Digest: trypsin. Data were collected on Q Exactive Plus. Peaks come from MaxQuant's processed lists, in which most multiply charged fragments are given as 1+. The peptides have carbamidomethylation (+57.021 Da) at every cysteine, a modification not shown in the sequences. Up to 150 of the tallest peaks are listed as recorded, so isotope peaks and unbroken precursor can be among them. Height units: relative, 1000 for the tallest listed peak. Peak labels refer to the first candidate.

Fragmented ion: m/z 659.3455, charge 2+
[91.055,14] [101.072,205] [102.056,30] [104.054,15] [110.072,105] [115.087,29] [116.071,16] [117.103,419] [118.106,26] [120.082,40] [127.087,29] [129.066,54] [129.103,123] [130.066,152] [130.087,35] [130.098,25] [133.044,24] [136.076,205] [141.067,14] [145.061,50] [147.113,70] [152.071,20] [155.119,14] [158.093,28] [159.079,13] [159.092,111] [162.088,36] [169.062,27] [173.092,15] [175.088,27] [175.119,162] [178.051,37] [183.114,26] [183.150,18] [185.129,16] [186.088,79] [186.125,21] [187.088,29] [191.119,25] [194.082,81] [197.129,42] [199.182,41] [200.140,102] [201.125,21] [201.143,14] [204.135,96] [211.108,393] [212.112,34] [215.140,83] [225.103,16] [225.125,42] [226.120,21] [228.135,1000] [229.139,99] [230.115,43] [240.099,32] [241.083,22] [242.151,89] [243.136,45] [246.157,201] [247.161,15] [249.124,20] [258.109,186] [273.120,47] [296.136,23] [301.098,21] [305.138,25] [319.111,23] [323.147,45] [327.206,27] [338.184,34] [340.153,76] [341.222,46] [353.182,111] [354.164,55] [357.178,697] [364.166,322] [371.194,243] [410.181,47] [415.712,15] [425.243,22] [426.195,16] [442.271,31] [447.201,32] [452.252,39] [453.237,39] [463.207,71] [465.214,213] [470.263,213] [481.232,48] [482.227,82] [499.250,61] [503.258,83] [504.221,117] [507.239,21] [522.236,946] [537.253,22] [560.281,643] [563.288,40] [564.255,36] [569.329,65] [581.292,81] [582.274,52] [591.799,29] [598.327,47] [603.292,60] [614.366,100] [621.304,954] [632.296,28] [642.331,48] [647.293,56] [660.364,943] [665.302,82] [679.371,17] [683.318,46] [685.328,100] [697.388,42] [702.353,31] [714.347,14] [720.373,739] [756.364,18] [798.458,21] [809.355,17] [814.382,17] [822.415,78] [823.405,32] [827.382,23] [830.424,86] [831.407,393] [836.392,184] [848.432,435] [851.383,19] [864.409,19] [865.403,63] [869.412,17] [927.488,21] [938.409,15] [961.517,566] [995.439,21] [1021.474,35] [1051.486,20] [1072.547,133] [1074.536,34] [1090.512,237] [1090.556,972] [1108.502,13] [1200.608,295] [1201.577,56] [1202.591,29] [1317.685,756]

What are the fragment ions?
imm(Q) at 101.07, imm(E) at 102.06, y1-18 at 129.10, y1-17 at 130.09, imm(C(cam)) at 133.04, y1 at 147.11, y2-18 at 186.13, a2 at 200.14, a2 13C at 201.14, y2 at 204.14, b2-17 at 211.11, b2-17 13C at 212.11, internal EL-28 at 215.14, internal EL-18 at 225.13, b2 at 228.14, b2 13C at 229.14, internal QE-28 at 230.12, internal QE-18 at 240.10, internal LQ at 242.15, internal EL at 243.14, internal QE at 258.11, internal GTC-18 at 301.10, internal GTC at 319.11, internal QVV at 327.21, b3-17 at 340.15, internal LQV at 341.22, internal QEL-18 at 353.18, b3 at 357.18, y3 at 364.17, internal QEL at 371.19, y8-18^2+ at 415.71, a4 at 442.27, y4-18 at 447.20, b4-18 at 452.25, b4-17 at 453.24, y4 at 465.21, b4 at 470.26, internal QELQ at 499.25, y5-18 at 504.22, y5 at 522.24, b5-17 at 581.29, b5 at 598.33, y6-18 at 603.29, y6 at 621.30, b6 at 697.39, y7 at 720.37, y8-18 at 830.42, y8-17 at 831.41, y8 at 848.43, y9 at 961.52, y10-18 at 1072.55, y10 at 1090.56, y11-18 at 1200.61, p at 1317.69

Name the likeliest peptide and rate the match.
VQELQVVGTCGK
Confidence: high